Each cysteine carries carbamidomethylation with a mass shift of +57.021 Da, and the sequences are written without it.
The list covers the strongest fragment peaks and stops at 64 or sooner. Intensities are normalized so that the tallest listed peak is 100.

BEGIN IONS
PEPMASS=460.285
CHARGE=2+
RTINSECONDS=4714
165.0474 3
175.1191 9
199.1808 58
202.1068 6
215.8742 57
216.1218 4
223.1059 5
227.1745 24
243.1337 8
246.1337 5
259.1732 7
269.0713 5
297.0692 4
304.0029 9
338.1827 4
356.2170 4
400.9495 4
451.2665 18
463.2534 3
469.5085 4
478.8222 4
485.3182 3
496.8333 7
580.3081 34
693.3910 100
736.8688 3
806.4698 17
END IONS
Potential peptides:
#1 LLLELYR | 99%
What each peak is: y5 (693.3910), a2 (199.1808), y4 (580.3081), b2 (227.1745), y3 (451.2665), y6 (806.4698), y1 (175.1191), LE internal (243.1337), y2 (338.1827), LLE internal (356.2170)

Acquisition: The sample under study is from Danio rerio. Sample details: material: photoreceptor outer segments (retina); genotype: bbs1 knockout; time: adult, 5 months; extract: sucrose gradient enriched outer segments. The protease used was trypsin. The instrument was Q Exactive HF, and the fragmentation method was HCD.